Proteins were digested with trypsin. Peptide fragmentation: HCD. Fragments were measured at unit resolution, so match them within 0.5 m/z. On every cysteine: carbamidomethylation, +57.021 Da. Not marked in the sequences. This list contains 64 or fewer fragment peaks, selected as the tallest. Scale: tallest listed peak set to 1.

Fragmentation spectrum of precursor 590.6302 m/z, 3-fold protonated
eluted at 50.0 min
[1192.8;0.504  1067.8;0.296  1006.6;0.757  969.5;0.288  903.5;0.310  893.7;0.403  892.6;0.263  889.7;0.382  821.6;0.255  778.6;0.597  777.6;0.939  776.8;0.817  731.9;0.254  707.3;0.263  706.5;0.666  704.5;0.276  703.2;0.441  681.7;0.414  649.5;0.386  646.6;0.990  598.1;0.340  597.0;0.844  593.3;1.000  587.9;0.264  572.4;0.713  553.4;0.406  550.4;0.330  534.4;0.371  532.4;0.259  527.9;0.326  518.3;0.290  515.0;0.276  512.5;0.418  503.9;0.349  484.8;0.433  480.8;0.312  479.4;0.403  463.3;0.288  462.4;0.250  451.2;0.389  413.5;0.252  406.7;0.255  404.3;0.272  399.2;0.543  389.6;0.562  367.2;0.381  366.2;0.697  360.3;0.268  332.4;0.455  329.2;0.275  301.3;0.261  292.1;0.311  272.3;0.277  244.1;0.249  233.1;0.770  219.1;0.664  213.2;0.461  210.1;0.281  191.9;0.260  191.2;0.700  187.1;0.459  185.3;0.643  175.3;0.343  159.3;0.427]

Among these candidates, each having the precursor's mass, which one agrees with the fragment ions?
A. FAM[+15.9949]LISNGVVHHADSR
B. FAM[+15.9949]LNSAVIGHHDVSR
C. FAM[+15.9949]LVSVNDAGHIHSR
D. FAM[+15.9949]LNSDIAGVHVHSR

Option C.

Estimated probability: 99%
Ion assignments:
  175.3 y1
  191.2 a2
  219.1 b2
  244.1 y2-18
  366.2 b3
  399.2 y3
  479.4 b4
  503.9 y9^2 or b14^3
  512.5 y4
  518.3 y14^3
  553.4 y10^2
  587.9 y11-18^2
  597.0 y11^2
  646.6 y12^2
  649.5 y5
  703.2 y13^2
  706.5 y6
  707.3 y6 isotope
  776.8 y14^2
  777.6 y7
  778.6 y7 isotope
  892.6 y8
  1006.6 y9
  1192.8 y11